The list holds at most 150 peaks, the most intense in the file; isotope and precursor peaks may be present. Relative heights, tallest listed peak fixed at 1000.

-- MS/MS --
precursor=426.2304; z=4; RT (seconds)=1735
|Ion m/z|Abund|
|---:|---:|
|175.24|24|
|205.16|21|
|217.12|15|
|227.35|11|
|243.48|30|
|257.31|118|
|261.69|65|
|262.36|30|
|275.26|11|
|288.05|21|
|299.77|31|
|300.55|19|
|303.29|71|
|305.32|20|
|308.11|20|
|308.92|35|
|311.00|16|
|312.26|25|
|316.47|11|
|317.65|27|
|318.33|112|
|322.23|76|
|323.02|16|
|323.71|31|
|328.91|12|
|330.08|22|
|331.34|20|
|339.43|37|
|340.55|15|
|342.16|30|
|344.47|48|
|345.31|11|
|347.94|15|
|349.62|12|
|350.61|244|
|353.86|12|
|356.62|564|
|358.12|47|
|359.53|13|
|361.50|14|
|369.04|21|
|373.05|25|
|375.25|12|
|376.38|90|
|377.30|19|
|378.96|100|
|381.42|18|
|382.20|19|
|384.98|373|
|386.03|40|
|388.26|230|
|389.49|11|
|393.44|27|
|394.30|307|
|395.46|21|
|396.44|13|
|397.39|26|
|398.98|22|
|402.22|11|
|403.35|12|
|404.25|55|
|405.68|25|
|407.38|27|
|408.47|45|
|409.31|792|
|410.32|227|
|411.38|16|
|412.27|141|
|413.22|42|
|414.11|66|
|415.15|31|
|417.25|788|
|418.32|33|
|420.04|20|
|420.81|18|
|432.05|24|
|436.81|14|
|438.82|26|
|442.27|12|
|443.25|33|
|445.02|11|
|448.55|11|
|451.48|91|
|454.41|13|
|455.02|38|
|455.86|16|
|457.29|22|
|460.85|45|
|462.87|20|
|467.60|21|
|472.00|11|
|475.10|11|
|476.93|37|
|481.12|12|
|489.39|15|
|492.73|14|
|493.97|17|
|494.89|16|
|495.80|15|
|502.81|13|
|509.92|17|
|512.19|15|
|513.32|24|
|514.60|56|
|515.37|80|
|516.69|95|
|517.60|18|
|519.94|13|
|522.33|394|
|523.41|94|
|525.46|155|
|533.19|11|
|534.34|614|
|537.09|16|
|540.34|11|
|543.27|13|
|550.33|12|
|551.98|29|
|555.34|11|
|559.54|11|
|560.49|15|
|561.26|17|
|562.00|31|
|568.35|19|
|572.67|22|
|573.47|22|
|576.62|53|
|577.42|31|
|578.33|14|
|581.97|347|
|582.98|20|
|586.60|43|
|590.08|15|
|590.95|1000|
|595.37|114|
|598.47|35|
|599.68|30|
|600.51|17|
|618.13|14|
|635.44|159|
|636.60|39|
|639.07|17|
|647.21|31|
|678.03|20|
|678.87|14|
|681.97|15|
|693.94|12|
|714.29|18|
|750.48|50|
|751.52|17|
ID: (+304.21)-AHSNHTDIISFR
P(correct): 0.99
PTMs: a TMTpro tag on the N-terminus
Precursor error: +0.3 ppm
Bond coverage: 8 of 11
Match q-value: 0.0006
Protein's organism: Mus musculus
Residues the ladder does not order: S3-T6
Ions assigned: 590.95 = b_8 2+; 409.31 = y_3; 534.34 = b_7 2+; 356.62 = b_7 3+; 522.33 = y_4; 581.97 = b_8-H2O 2+; 394.30 = b_8 3+; 410.32 = y_3 isotope; 635.44 = y_5; 525.46 = b_7-H2O 2+; 257.31 = b_2 2+; 595.37 = y_10 2+; 318.33 = y_5 2+ or b_6 3+; 523.41 = y_4 isotope; 376.38 = b_1; 322.23 = y_2; 750.48 = y_6; 636.60 = y_5 isotope; 175.24 = y_1; 513.32 = b_2; 377.30 = b_1 isotope; 751.52 = y_6 isotope

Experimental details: The sample analysed here came from Mus musculus. Conditions of this sample: material: liver; mixed channels: liver from 8 mouse strains (129S1/SvImJ, A/J, C57BL/6J, CAST/EiJ, NOD/ShiLtJ, NZO/HlLtJ, PWK/PhJ, WSB/EiJ). enzyme=trypsin. Spectra were recorded on Orbitrap Eclipse using CID fragmentation. Low-resolution MS/MS; allow 0.5 m/z on fragment masses.